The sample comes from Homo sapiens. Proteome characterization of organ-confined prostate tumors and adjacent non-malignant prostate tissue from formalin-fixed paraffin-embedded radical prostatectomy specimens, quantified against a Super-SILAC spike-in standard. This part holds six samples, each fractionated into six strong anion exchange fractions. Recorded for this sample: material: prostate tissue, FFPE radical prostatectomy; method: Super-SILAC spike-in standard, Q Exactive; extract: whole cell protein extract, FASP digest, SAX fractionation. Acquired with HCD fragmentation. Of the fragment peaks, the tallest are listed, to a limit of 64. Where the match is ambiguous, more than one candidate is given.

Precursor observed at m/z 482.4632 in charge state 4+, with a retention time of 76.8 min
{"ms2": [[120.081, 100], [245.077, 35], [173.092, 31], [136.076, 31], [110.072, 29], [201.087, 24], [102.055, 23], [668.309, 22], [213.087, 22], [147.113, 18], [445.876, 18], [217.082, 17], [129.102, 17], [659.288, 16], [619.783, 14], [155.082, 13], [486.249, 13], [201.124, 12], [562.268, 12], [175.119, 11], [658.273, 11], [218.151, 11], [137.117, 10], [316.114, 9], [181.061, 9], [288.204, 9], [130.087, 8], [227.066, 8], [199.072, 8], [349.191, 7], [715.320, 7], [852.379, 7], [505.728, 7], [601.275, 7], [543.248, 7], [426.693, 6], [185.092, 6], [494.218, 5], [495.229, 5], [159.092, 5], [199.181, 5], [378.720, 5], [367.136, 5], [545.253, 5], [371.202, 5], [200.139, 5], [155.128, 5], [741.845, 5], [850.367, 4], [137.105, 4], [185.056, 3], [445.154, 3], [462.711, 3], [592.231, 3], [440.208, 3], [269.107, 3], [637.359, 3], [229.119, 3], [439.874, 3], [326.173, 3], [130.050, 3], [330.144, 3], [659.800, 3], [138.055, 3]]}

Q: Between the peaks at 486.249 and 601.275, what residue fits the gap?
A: Here the gap is 115.026, a match for asparagine (N) with deamidation with its residue mass of 115.027.

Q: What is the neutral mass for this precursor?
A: M = (m/z − 1.00728) × 4 = 1925.824 Da.

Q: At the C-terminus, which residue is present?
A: The residue is lysine (K).

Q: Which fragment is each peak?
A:
147.113,y1 +K
218.151,y2 +A
349.191,y3 +M
486.249,y4 +H
601.275,y5 +N(+0.98)
715.320,y6 +N
852.379,y7 +H
426.693,y7++
505.728,y9++ +SA
562.268,y10++ +L
619.783,y11++ +D
668.309,y12++ +P
445.876,y12+++
741.845,y13++ +F
201.087,b2 +AE
316.114,b3 +D
445.154,b4 +E
592.231,b5 +F
129.102,y1-H2O
130.087,y1-NH3
200.139,y2-H2O
201.124,y2-NH3
659.800,y12-NH3++
173.092,a2
185.092,int(PD-CO)
213.087,int(PD)
217.082,int(ED-CO)
227.066,int(ED-H2O)
229.119,int(DL)
245.077,int(ED)
269.107,int(HM)
326.173,int(PDL)
367.136,int(HNN(+0.98))
102.055,immonium E
110.072,immonium H
120.081,immonium F

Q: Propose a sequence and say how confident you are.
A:
1. AEDEFPDLSAHNN(+0.98)HMAK | 90%
2. AEDEFPDLSAHN(+0.98)NHMAK | 5%
The peaks do not settle the modification site.